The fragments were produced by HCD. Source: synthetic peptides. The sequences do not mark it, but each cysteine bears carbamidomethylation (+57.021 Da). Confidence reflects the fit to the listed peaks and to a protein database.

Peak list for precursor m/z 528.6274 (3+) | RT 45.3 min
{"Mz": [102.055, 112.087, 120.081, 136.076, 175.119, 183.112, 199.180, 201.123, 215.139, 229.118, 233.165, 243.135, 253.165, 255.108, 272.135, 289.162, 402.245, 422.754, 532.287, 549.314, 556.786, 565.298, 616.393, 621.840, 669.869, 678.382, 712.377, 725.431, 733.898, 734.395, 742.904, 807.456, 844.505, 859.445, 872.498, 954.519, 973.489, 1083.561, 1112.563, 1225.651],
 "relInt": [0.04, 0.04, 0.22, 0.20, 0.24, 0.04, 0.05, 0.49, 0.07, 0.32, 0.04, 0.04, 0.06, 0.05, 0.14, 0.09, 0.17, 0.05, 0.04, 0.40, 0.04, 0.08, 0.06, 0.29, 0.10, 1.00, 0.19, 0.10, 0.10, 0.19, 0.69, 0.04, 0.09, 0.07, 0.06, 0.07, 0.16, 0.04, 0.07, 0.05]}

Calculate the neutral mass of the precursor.
M = (m/z − 1.00728) × 3 = 1582.860 Da.

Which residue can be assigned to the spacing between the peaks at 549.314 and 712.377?
The observed gap, 163.063, agrees with the residue mass of tyrosine (Y), 163.063.

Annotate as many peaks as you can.
* 175.12 = y1 +R
* 289.16 = y2 +N
* 402.25 = y3 +I
* 549.31 = y4 +F
* 712.38 = y5 +Y
* 859.45 = y6 +F
* 973.49 = y7 +N
* 565.30 = y8++ +R
* 621.84 = y9++ +L
* 678.38 = y10++ +I
* 742.90 = y11++ +E
* 229.12 = b2 +VE
* 725.43 = b6
* 872.50 = b7 +F
* 272.14 = y2-NH3
* 532.29 = y4-NH3
* 1112.56 = y8-NH3
* 556.79 = y8-NH3++
* 1225.65 = y9-NH3
* 669.87 = y10-NH3++
* 733.90 = y11-H2O++
* 734.40 = y11-NH3++
* 201.12 = a2
* 844.51 = a7
* 215.14 = int(EI-CO)
* 243.14 = int(EI)
* 102.06 = imm(E)
* 112.09 = imm(R-NH3)
* 120.08 = imm(F)
* 136.08 = imm(Y)

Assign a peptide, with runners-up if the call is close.
VEILRNFYFINR
Conf.: 0.99
Lower-ranked matches: nothing close

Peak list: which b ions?
b2, b6 and b7.